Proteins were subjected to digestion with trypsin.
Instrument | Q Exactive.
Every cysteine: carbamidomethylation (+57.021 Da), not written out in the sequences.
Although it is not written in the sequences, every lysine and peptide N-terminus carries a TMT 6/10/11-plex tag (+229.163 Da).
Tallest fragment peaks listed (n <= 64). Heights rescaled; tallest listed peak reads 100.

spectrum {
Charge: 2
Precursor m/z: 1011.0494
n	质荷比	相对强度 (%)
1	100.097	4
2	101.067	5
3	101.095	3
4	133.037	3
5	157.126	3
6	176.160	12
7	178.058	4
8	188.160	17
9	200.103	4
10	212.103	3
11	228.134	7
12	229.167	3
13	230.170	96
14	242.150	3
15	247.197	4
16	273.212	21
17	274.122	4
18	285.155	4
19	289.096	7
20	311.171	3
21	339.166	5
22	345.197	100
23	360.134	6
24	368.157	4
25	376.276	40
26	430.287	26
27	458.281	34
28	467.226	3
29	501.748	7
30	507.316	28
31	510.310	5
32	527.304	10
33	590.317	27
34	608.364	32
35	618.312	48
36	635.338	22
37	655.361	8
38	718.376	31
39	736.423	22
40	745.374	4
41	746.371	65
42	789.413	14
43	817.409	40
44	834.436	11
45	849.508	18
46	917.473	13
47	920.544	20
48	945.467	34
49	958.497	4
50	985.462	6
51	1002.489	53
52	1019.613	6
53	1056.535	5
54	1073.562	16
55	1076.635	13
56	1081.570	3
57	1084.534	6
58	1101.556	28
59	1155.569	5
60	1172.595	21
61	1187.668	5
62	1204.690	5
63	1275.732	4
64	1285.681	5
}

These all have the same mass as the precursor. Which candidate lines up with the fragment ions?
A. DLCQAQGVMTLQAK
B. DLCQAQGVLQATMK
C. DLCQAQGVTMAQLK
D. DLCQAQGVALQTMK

D, sequence DLCQAQGVALQTMK. Compare the matched b and y ions: 15 for A, 17 for B, 15 for C and 21 for D.

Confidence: 0.99
Peaks accounted for: 376.276 y1, 507.316 y2, 608.364 y3, 736.423 y4, 849.508 y5, 920.544 y6, 1019.613 y7, 510.310 y7++, 1076.635 y8, 1204.690 y9, 1275.732 y10, 345.197 b1, 458.281 b2, 618.312 b3, 746.371 b4, 817.409 b5, 945.467 b6, 1002.489 b7, 1101.556 b8, 1172.595 b9, 1285.681 b10, 1187.668 y9-NH3, 985.462 b7-NH3, 1084.534 b8-NH3, 1155.569 b9-NH3, 430.287 a2, 590.317 a3, 718.376 a4, 789.413 a5, 917.473 a6, 1073.562 a8, 200.103 internal QA, 228.134 internal GVA, 242.150 internal LQ, 274.122 internal LC, 285.155 internal QGV, 289.096 internal CQ, 360.134 internal CQA, 230.170 cleaved tag